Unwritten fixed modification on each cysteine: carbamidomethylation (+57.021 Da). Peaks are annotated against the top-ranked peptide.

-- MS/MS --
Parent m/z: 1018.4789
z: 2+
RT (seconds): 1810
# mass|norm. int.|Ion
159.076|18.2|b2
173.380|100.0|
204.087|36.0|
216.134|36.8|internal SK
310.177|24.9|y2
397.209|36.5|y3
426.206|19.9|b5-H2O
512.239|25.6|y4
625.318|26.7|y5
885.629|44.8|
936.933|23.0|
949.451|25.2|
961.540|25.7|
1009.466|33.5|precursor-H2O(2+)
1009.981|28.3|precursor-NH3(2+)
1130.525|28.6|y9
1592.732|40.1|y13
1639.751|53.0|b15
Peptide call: TGDGLGEYLFDKDLDSKY (0.90)
Modified residues: none
Chemical formula: C91H134N20O33
Theoretical neutral mass: 2034.9422 Da
Precursor mass error: +0.5 ppm
Intensity explained: 59%
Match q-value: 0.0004
Order not fixed by the main ion series: T1-G2, D3-L5, G6-L9, F10-D13, K17-Y18

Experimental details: Protein cleavage by trypsin. Precursors were fragmented using HCD; instrument: LTQ Orbitrap Velos.